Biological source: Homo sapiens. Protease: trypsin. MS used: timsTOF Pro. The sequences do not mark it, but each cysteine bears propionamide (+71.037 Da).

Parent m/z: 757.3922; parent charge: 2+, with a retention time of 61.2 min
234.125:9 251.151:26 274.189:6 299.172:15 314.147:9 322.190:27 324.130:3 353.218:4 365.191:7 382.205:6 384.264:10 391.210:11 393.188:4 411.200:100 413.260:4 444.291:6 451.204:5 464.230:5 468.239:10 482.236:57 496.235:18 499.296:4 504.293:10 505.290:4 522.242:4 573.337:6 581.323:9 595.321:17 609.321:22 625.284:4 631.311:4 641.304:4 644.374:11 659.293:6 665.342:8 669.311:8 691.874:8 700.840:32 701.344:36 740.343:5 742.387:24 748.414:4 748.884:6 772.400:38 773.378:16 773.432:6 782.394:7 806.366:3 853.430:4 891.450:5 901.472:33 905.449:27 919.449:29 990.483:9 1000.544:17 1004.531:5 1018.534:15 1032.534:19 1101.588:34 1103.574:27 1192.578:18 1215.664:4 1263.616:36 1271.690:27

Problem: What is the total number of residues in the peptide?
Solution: Residues: 13.

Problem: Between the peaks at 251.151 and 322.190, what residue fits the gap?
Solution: The residue matching the gap of 71.039 is alanine (A), residue mass 71.037.

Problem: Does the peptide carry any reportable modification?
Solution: The answer is no.

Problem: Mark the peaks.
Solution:
y3 +TGH 314.147
y4 +P 411.200
y5 +A 482.236
y6 +I 595.321
y7 +F 742.387
y8 +Y 905.449
y9 +L 1018.534
y10 +C 1192.578
y11 +A 1263.616
y12^2+ +H 700.840
b2 +IH 251.151
b3 +A 322.190
b4 +C 496.235
b5 +L 609.321
b7 +YF 919.449
b8 +I 1032.534
b9 +A 1103.574
y4-18 393.188
y5-18 464.230
a4 468.239
a5 581.323
a7 891.450
prec-17^2+ 748.884
int CLY 451.204
int ACLY 522.242
y12^2+ 13C 701.344

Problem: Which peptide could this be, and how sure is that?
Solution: {"IHACLYFIAPTGH": "99%"}